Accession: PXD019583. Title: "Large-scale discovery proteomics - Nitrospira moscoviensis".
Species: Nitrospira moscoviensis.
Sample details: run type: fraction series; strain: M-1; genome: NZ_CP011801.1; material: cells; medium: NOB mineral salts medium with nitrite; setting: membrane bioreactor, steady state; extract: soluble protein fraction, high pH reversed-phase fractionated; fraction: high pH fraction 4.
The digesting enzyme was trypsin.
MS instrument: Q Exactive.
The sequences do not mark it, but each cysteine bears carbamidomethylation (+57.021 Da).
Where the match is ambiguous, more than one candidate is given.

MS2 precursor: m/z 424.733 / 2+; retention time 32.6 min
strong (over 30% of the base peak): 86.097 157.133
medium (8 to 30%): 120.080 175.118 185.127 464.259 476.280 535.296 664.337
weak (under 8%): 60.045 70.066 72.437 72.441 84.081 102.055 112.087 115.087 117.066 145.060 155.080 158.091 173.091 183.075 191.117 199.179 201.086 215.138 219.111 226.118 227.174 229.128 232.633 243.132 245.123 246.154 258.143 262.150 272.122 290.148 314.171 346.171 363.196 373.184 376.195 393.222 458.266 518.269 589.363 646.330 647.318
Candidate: ALEAAFAR
Chance of being right: 0.99
Modified residues: none; Chemical formula: C38H61N11O11; Calculated monoisotopic mass: 847.4552 Da; Matched intensity: 85%; Bond coverage: 6 of 7; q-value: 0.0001; From protein: Uncharacterized protein (NITMOv2_0848, A0A0K2G8J3); Position in protein: 134-141; Neutral mass: 847.451 Da
Peaks accounted for:
ion	m/z
y1	175.118
y2	246.154
y3	393.222
y4	464.259
y4++	232.633
y5	535.296
y6	664.337
b2	185.127
b3	314.171
y1-NH3	158.091
y2-NH3	229.128
y3-NH3	376.195
y5-NH3	518.269
y6-H2O	646.330
a2	157.133
EA-CO internal	173.091
EA-H2O internal	183.075
AF-CO internal	191.117
EA internal	201.086
LE-CO internal	215.138
AF internal	219.111
LE internal	243.132
EAA internal	272.122
AAF internal	290.148
immonium L/I	86.097
immonium E	102.055
immonium R-NH3	112.087
immonium F	120.080